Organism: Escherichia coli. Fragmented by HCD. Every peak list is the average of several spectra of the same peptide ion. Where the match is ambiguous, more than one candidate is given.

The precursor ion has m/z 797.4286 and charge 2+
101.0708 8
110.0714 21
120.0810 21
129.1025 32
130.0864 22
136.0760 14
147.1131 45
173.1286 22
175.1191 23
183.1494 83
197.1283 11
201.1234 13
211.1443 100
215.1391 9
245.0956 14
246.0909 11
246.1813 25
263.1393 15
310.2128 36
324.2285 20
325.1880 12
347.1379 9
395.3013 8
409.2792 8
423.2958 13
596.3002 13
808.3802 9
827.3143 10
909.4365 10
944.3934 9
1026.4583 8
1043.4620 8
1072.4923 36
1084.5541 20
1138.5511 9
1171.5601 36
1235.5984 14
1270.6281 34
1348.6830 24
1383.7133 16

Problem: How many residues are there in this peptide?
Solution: The peptide is 14 residues long.

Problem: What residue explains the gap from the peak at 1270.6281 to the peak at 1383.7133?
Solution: The residue mass of leucine or isoleucine (L/I) is 113.0841, which matches the gap of 113.0852.

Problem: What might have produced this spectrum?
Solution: LPIVVYTPDNVDVK with a sodium ion in place of a proton (+21.982 Da) (unlocalised), probability 0.99

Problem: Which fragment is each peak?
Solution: 147.1131 is y1 | 246.1813 is y2 | 596.3002 is y5 | 808.3802 is y7 | 909.4365 is y8 | 1072.4923 is y9 | 1171.5601 is y10 | 1270.6281 is y11 | 1383.7133 is y12 | 211.1443 is b2 | 324.2285 is b3 | 423.2958 is b4 | 1348.6830 is b12 | 129.1025 is y1-H2O | 130.0864 is y1-NH3 | 183.1494 is a2 | 395.3013 is a4 | 263.1393 is int(VY) | 310.2128 is int(PIV) | 409.2792 is int(PIVV) | 136.0760 is imm Y

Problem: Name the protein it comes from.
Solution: Ecotin (eco, P23827), residues 133 to 146.

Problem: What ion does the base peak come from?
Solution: The ion observed at m/z 211.1443 is b2. It represents the first 2 residues (LP), charge 1+.

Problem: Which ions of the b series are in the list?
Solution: b2, b3, b4 and b12.